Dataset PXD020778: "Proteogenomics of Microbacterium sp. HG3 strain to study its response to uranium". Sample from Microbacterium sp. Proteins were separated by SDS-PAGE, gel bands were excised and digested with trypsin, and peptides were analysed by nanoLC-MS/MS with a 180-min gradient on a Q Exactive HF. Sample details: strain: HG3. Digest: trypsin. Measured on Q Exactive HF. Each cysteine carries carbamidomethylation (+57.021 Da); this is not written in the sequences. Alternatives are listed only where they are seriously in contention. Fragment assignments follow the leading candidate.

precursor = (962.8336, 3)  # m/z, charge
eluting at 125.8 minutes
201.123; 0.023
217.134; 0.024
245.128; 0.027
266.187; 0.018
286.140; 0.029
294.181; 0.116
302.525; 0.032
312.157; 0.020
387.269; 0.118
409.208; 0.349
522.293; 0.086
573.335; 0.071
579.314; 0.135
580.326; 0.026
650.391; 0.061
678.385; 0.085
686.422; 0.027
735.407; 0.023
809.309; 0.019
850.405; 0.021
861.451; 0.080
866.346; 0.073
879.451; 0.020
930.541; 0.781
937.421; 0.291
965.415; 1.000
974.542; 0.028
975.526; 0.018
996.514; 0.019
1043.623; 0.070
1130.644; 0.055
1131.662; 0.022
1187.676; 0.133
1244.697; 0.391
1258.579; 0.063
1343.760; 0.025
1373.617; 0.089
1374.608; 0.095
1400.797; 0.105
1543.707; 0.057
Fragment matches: y3 = 387.269, y5 = 573.335, y6 = 686.422, y8 = 930.541, y9 = 1043.623, y10 = 1130.644, y11 = 1187.676, y12 = 1244.697, y13 = 1343.760, y14 = 1400.797, b7 = 809.309, b8 = 866.346, b9 = 965.415, b12 = 1258.579, b13 = 1373.617, b15 = 1543.707, b17++ = 850.405, a9 = 937.421, int SI = 201.123, int PF-CO = 217.134, int PF = 245.128, int DLG = 286.140, int VPP = 294.181, int PVD = 312.157, int PPVD = 409.208, int PPVDL = 522.293, int PPVDLG = 579.314
First choice: DAMRDGYGVPPVDLGVGGSIPFIADLVR
Conf.: 99%
Theoretical neutral mass: 2885.4746 Da; Error: +1.5 ppm; Share of listed intensity explained: 89%; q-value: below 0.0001; Residues the ladder does not order: D1-Y7, P10-V12, P21-F22, A24-D25, L26-R28